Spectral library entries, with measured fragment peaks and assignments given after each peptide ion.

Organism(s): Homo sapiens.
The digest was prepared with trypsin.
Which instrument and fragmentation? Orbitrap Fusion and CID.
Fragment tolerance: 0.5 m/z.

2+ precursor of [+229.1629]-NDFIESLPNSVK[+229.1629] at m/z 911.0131
773.27  100 [y5+]; 875.69  45; 459.26  39 [b2+]; 848.16  39 [b5+]; 878.74  37;
1030.24  34 [b7-H2O+]; 1048.18  33 [b7+]; 973.41  33 [y7+]; 879.51  33; 902.06  31 [parent-H2O++];
1102.47  30 [y8+]; 935.20  25 [b6+]; 1362.67  25 [y10+]; 893.01  25; 606.20  24 [b3+];
719.31  19 [b4+]; 376.21  19 [y1+]; 883.69  17; 870.07  16; 886.37  16 [y6+];
1049.13  15 [b7+ isotope]; 898.89  15; 638.77  13; 858.07  12; 1445.59  12 [b11+];
735.20  12; 890.26  11; 774.42  11 [y5+ isotope]; 895.93  10; 887.37  10 [y6+ isotope];
1215.34  9 [y9+]; 880.65  9; 1665.92  9; 1663.94  9; 917.15  9 [b6-H2O+];
845.79  8; 1664.85  8; 1666.88  8; 1031.28  8 [b7-H2O+ isotope]; 695.10  8
Certainty: almost certain

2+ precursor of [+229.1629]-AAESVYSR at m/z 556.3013
547.47  100 [parent-H2O++]; 535.29  94; 510.07  75; 538.57  72; 524.48  70 [y4+];
687.35  34 [b5+]; 512.18  33; 954.15  30; 545.10  27; 530.10  22;
611.25  21 [y5+]; 501.28  20 [b3+]; 520.76  19; 956.12  17; 533.13  17;
541.64  15; 811.25  15 [y7+]; 550.17  14; 528.00  13; 953.08  13;
230.15  13; 850.21  13; 544.10  12; 540.83  12; 425.34  12 [y3+];
515.10  11; 531.71  11; 937.22  10; 526.95  10; 588.19  10 [b4+];
523.20  9; 408.27  9; 511.12  8; 881.96  8; 955.28  8;
519.47  8; 344.15  8 [a2+]; 526.11  8; 957.28  8; 516.00  7
Certainty: almost certain